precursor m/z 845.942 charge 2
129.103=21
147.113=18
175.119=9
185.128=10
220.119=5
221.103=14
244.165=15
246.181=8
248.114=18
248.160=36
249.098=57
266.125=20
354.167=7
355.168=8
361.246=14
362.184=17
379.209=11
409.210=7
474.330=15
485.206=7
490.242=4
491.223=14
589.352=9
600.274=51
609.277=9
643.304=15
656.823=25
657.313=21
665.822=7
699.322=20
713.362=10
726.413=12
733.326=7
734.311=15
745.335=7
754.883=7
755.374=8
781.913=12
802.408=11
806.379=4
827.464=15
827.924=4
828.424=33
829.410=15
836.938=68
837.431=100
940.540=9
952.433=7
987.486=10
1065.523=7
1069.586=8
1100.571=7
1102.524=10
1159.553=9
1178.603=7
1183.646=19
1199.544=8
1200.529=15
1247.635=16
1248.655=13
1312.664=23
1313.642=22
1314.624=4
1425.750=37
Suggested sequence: QHLENELTHDIITK
Conf.: 0.99
Mods: none
Calculated monoisotopic mass: 1689.8686 Da
Matched intensity: 70%
Backbone bonds with an ion: 13 of 13
Protein match: Alpha-1-antitrypsin (SERPINA1, P01009)
Taxon: Homo sapiens
Observed mass: 1689.869 Da
Order not fixed by the main ion series: none
Peak assignments:
129.103: y1-H2O
147.113: y1
248.114: b2-H2O
248.160: y2
249.098: b2-NH3
266.125: b2
361.246: y3
362.184: b3-NH3
379.209: b3
474.330: y4
490.242: b4-H2O
491.223: b4-NH3
589.352: y5
600.274: b10-H2O²⁺
609.277: b10²⁺
656.823: b11-H2O²⁺
657.313: b11-NH3²⁺
665.822: b11²⁺
713.362: b12-H2O²⁺
726.413: y6
733.326: b6-H2O
734.311: b6-NH3
781.913: y13²⁺
827.464: y7
836.938: precursor-H2O²⁺
837.431: precursor-NH3²⁺
940.540: y8
1069.586: y9
1102.524: b9
1183.646: y10
1199.544: b10-H2O
1200.529: b10-NH3
1312.664: y11
1425.750: y12

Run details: The sample is from Homo sapiens. Sample details: run type: fraction series; strain: Hep3B; material: cells; health: hepatocellular carcinoma; method: Q Exactive, data-dependent LC-MS/MS; fraction: fraction 23. Fragmented using HCD.